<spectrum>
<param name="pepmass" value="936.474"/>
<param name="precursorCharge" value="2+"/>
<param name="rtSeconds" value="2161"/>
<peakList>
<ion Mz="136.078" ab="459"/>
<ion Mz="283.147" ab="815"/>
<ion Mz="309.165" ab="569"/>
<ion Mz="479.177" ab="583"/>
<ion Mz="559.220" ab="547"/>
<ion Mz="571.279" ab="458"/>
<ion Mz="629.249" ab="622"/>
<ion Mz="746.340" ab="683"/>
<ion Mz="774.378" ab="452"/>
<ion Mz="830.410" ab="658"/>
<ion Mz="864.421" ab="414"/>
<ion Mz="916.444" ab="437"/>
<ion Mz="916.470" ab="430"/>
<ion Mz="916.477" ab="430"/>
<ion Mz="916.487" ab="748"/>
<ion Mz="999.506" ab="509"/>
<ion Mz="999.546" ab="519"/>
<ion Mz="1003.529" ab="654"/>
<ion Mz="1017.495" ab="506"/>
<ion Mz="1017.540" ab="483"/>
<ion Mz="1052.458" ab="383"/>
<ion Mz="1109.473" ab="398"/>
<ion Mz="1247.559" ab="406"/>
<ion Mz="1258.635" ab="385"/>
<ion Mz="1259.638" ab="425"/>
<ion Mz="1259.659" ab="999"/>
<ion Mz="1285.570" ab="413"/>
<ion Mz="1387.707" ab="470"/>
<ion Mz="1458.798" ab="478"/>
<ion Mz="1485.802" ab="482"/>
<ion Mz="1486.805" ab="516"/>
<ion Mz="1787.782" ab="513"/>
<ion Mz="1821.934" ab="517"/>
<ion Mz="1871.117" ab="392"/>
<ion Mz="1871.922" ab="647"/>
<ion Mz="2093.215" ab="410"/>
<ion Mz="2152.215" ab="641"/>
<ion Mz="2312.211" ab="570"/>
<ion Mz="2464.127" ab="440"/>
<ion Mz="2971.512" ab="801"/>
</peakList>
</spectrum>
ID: VADRQGFAATLEQVYFG
Conf.: fairly confident
Competing matches: none in contention
Modified residues: none; Calculated mass: 1870.9214 Da; Backbone bonds with an ion: 6 of 16; Neutral mass: 1870.933 Da
Fragment assignments:
1871.922 → p
1486.805 → b14
999.506 → b10-18
1017.495 → b10
1387.707 → b13
136.078 → imm Y
774.378 → b7
916.470 → b9
1259.638 → b12
1285.570 → y12-17

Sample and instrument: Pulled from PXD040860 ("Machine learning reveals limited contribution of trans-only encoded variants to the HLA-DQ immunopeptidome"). The sample originates from Homo sapiens. Sample conditions: run type: fraction series; strain: IHW09013; material: HLA-homozygous B lymphoblastoid cells; medium: RPMI with 15% fetal bovine serum and sodium pyruvate; extract: HLA-DQ-bound peptides (SPVL3 antibody affinity eluate); fraction: RP-HPLC fraction 26. The workflow contained no protease digestion step. MS instrument: TripleTOF 5600.